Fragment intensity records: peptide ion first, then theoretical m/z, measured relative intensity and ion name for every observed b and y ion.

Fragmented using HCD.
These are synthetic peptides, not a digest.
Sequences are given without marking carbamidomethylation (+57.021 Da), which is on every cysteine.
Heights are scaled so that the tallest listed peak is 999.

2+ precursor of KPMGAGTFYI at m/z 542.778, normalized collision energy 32
790.392(999) [b8] 132.102(430) [y1] 295.165(430) [y2] 953.455(360) [b9] 643.323(290) [b7]
485.254(60) [b5] 226.155(40) [b2] 357.195(30) [b3] 322.165(20) [b7(2+)] 395.699(10) [b8(2+)]

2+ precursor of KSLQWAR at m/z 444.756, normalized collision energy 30
760.410(999) [y6] 673.378(380) [y5] 560.294(230) [y4] 432.235(170) [y3] 175.119(150) [y1]
216.134(40) [b2] 246.156(40) [y2] 329.218(20) [b3] 714.393(20) [b6]

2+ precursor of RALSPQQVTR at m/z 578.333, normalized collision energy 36
999.558(999) [y9] 175.119(909) [y1] 728.405(569) [y6] 781.432(569) [b7] 928.521(539) [y8]
428.262(500) [b4] 653.373(490) [b6] 815.437(470) [y7] 880.500(280) [b8] 981.548(250) [b9]
327.190(240) [b6(2+)] 391.219(180) [b7(2+)] 341.230(140) [b3] 276.167(130) [y2] 364.706(90) [y6(2+)]
375.235(90) [y3] 503.294(80) [y4] 228.146(40) [b2] 440.754(40) [b8(2+)] 491.277(40) [b9(2+)]
631.352(40) [y5]

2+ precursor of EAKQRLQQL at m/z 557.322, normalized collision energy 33
785.463(999) [y6] 457.283(649) [y7(2+)] 854.484(480) [b7] 491.775(470) [b8(2+)] 657.404(430) [y5]
492.801(410) [y8(2+)] 913.558(350) [y7] 427.746(330) [b7(2+)] 260.160(280) [y2] 726.426(190) [b6]
613.342(160) [b5] 132.102(130) [y1] 501.303(130) [y4] 201.087(100) [b2] 982.543(70) [b8]
388.219(60) [y3] 329.182(40) [b3] 984.595(40) [y8] 307.174(20) [b5(2+)]

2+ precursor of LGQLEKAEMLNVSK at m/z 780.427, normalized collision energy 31
299.171(999) [b3] 234.145(989) [y2] 891.460(669) [y8] 1148.598(589) [y10] 1019.555(579) [y9]
723.885(549) [y13(2+)] 447.256(340) [y4] 1000.513(300) [b9] 1227.640(280) [b11] 1261.682(270) [y11]
147.113(260) [y1] 820.423(260) [y7] 1113.597(250) [b10] 333.213(240) [y3] 541.298(240) [b5]
691.381(230) [y6] 614.324(220) [b11(2+)] 740.430(220) [b7] 869.473(210) [b8] 695.374(200) [y12(2+)]
631.345(190) [y11(2+)] 1326.709(180) [b12] 560.340(170) [y5] 412.255(150) [b4] 669.393(130) [b6]
171.113(110) [b2] 510.281(100) [y9(2+)] 663.858(100) [b12(2+)] 557.302(90) [b10(2+)] 707.374(70) [b13(2+)]
500.760(60) [b9(2+)] 1413.741(50) [b13]

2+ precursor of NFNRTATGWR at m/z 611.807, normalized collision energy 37
175.119(999) [y1] 691.352(729) [y6] 590.305(709) [y5] 862.417(440) [b8] 519.267(320) [y4]
262.119(260) [b2] 1048.496(200) [b9] 418.220(190) [y3] 532.263(180) [b4] 805.395(170) [b7]
704.347(110) [b6] 481.252(90) [y8(2+)] 633.310(90) [b5] 554.786(70) [y9(2+)] 361.198(60) [y2]
424.230(60) [y7(2+)] 376.162(50) [b3] 317.159(30) [b5(2+)] 1108.565(30) [y9]

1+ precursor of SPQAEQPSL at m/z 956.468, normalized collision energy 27
641.289(999) [b6] 513.230(270) [b5] 384.188(160) [b4] 316.187(140) [y3] 444.245(120) [y4]
313.151(50) [b3] 825.374(50) [b8] 219.134(40) [y2] 738.342(40) [b7] 772.384(30) [y7]
185.092(20) [b2] 644.325(20) [y6] 869.436(20) [y8] 573.288(10) [y5]

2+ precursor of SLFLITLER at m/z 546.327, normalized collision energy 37
631.377(999) [y5] 891.530(789) [y7] 744.461(719) [y6] 518.293(579) [y4] 201.123(529) [b2]
348.192(320) [b3] 175.119(270) [y1] 417.246(100) [y3] 304.162(60) [y2] 461.276(30) [b4]

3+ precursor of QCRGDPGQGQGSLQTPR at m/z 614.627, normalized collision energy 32
758.416(999) [y7] 617.246(678) [b5] 943.496(500) [y9] 771.320(285) [b7] 373.219(250) [y3]
450.193(250) [b8(2+)] 501.278(250) [y4] 272.172(214) [y2] 701.394(214) [y6] 886.474(214) [y8]
899.379(214) [b8] 175.119(143) [y1] 386.164(143) [b7(2+)] 478.704(143) [b9(2+)] 613.318(143) [y12(2+)]
956.400(107) [b9] 542.733(71) [b10(2+)] 309.127(36) [b5(2+)] 777.393(36) [y15(2+)]

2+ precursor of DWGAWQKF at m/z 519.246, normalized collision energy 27
736.378(999) [y6] 166.086(599) [y1] 294.181(539) [y2] 302.114(360) [b2] 608.319(220) [y4]
359.135(200) [b3] 430.172(110) [b4] 679.356(80) [y5] 422.240(70) [y3] 461.732(30) [y7(2+)]
744.310(30) [b6]

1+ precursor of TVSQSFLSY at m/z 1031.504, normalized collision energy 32
201.123(999) [b2] 503.246(420) [b5] 269.113(370) [y2] 650.314(330) [b6] 288.155(210) [b3]
416.214(170) [b4] 763.398(100) [b7] 182.081(60) [y1] 529.266(50) [y4]

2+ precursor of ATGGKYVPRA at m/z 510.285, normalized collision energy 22
424.243(999) [y8(2+)] 474.767(879) [y9(2+)] 605.341(569) [y5] 343.209(300) [y3] 465.761(220) [b9(2+)]
442.277(210) [y4] 415.230(200) [b5] 173.092(150) [b2] 677.362(140) [b7] 847.478(140) [y8]
395.732(120) [y7(2+)] 578.293(100) [b6] 287.135(90) [b4] 367.221(70) [y6(2+)] 733.436(70) [y6]
790.457(30) [y7]

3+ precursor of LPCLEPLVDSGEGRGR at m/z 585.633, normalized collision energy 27
772.878(999) [y14(2+)] 571.799(696) [y11(2+)] 692.863(575) [y13(2+)] 636.321(424) [y12(2+)] 821.404(303) [y15(2+)]
359.683(212) [y7(2+)] 371.175(151) [b3] 211.144(91) [b2] 613.301(61) [b5] 484.259(30) [b4]
718.359(30) [y7]

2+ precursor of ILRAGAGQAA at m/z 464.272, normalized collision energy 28
384.230(999) [b8(2+)] 767.452(939) [b8] 161.092(719) [y2] 419.748(430) [b9(2+)] 639.394(220) [b7]
582.372(170) [b6] 701.369(140) [y8] 227.175(100) [b2] 383.277(100) [b3] 838.489(60) [b9]
454.314(50) [b4] 511.335(50) [b5] 814.453(50) [y9] 320.200(40) [b7(2+)] 289.151(20) [y3]
346.172(20) [y4] 545.268(20) [y7]